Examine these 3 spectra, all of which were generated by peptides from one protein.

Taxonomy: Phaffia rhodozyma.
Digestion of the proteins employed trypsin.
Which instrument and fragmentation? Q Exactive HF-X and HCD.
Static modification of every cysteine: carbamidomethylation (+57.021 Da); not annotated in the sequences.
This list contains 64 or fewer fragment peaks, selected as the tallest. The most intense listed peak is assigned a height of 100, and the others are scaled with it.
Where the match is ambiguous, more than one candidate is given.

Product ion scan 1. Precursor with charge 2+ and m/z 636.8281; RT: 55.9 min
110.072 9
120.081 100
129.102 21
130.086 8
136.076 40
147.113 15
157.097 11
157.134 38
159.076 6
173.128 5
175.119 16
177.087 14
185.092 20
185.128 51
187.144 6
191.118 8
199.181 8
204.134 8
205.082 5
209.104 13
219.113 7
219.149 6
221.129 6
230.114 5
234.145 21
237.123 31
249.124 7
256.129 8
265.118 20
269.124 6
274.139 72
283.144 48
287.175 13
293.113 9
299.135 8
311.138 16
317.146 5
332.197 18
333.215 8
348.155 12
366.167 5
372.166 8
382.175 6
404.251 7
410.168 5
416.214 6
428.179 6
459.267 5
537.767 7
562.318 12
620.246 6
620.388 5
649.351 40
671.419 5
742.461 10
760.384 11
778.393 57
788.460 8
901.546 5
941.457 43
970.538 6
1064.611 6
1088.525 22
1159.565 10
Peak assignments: {"147.113": "y1 +K", "234.145": "y2 +S", "333.215": "y3 +V", "404.251": "y4 +A", "562.318": "y6 +GT", "649.351": "y7 +S", "778.393": "y8 +E", "941.457": "y9 +Y", "1088.525": "y10 +F", "1159.565": "y11 +A", "185.128": "b2 +LA", "332.197": "b3 +F", "129.102": "y1-H2O", "130.086": "y1-NH3", "760.384": "y8-H2O", "157.134": "a2", "159.076": "GT internal", "191.118": "AF-CO internal", "219.113": "AF internal", "230.114": "GTA internal", "265.118": "YE-CO internal", "283.144": "FY-CO internal", "293.113": "YE internal", "311.138": "FY internal", "317.146": "SGTA internal", "382.175": "AFY internal", "120.081": "immonium F", "136.076": "immonium Y"}
Proposed sequence: LAFYESGTAVSK - 99%

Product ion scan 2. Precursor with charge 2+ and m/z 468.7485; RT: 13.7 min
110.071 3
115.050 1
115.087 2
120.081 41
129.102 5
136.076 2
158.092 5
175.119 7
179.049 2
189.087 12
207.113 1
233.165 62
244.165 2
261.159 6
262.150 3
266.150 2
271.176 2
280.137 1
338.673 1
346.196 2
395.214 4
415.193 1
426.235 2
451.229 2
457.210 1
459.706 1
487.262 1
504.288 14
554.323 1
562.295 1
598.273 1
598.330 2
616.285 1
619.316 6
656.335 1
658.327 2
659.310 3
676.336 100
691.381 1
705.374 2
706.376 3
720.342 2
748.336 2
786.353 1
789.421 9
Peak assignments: {"175.119": "y1 +R", "262.150": "y2 +S", "504.288": "y3 +K(gg)", "619.316": "y4 +D", "676.336": "y5 +G", "338.673": "y5^2", "789.421": "y6 +I", "395.214": "y6^2", "261.159": "b2 +FI", "158.092": "y1-NH3", "487.262": "y3-NH3", "659.310": "y5-NH3", "415.193": "b4-H2O", "233.165": "a2", "120.081": "immonium F"}
Proposed sequence: FIGDK(gg)SR - 99%

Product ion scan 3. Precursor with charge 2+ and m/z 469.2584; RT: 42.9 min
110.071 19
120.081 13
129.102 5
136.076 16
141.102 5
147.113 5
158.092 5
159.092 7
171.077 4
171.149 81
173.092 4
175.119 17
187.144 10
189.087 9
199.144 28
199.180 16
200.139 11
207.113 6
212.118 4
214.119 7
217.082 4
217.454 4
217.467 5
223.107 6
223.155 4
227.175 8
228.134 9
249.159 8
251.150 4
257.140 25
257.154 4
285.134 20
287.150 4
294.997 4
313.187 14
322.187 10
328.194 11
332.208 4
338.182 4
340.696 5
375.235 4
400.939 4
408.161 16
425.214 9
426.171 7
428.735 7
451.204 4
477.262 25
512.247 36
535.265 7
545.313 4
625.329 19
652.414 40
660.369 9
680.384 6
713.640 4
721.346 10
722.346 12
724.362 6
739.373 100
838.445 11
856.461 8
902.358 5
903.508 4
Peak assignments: {"175.119": "y1 +R", "338.182": "y2 +Y", "425.214": "y3 +S", "512.247": "y4 +S", "625.329": "y5 +L", "739.373": "y6 +N", "838.445": "y7 +V", "199.144": "b2 +VV", "313.187": "b3 +N", "158.092": "y1-NH3", "722.346": "y6-NH3", "171.149": "a2", "200.139": "NL-CO internal", "214.119": "VN internal", "228.134": "NL internal", "136.076": "immonium Y"}
Proposed sequence: VVNLSSYR - 99%

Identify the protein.
Nucleolar protein 56 (A0A0F7SEX7).

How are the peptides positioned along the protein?
FIGDKSR (226-232), VVNLSSYR (282-289), LAFYESGTAVSK (416-427).

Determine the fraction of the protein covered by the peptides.
The coverage comes to 27 of 524 residues, or 5%.